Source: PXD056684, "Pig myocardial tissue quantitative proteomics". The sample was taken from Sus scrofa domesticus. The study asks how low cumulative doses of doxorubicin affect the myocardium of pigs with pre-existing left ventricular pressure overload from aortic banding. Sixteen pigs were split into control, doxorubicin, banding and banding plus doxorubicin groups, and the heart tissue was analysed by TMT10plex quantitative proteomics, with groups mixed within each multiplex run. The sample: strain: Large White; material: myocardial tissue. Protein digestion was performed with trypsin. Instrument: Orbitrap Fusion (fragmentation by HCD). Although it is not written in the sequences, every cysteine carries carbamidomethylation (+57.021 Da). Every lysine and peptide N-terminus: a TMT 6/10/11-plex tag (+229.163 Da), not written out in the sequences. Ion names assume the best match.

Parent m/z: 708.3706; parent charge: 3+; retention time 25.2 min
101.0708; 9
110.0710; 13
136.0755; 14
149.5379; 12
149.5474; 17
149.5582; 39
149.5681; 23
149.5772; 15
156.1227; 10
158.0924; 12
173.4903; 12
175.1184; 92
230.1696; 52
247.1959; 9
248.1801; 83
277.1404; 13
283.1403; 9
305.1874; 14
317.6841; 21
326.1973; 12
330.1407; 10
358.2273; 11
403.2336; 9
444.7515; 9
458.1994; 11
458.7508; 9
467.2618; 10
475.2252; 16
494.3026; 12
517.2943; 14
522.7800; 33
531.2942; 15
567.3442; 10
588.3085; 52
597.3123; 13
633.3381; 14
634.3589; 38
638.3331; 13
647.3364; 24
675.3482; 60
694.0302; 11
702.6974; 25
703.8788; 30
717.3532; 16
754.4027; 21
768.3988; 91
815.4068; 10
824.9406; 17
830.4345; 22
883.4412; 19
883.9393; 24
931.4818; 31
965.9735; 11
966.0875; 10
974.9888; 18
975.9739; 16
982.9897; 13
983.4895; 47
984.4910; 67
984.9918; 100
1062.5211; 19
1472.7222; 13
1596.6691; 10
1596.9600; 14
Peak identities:
| m/z | ion |
|---|---|
| 175.12 | y_1 +R |
| 475.23 | y_4 +QGD |
| 588.31 | y_5 +I |
| 717.35 | y_6 +E |
| 830.43 | y_7 +L |
| 931.48 | y_8 +T |
| 1062.52 | y_9 +M |
| 1472.72 | y_13 |
| 883.44 | y_15^2+ +HR |
| 358.23 | b_1 +Q |
| 326.20 | b_3^2+ +HR |
| 403.23 | b_5^2+ +PG |
| 467.26 | b_6^2+ +Q |
| 531.29 | b_7^2+ +Q |
| 647.34 | b_9^2+ +MT |
| 703.88 | b_10^2+ +L |
| 768.40 | b_11^2+ +E |
| 824.94 | b_12^2+ +I |
| 974.99 | b_15^2+ +QGD |
| 158.09 | y_1-17 |
| 330.14 | y_3-17 |
| 458.20 | y_4-17 |
| 634.36 | b_3-17 |
| 317.68 | b_3-17^2+ |
| 458.75 | b_6-17^2+ |
| 522.78 | b_7-17^2+ |
| 638.33 | b_9-18^2+ |
| 702.70 | prec-17^3+ |
| 283.14 | int PGQ |
| 101.07 | immonium Q |
| 110.07 | immonium H |
| 230.17 | tag ion |
| 883.94 | y_15^2+ isotope |
Putative peptide: QHRPGQQMTLEIQGDR (prob. 0.99)
Modified residues: only the fixed ones | Theoretical neutral mass: 2122.0905 Da | Intensity explained: 52% | Backbone bonds with an ion: 11 of 15 | Neutral mass: 2122.090 Da | Stretches of unproven order: H2-R3, P4-G5, Q13-D15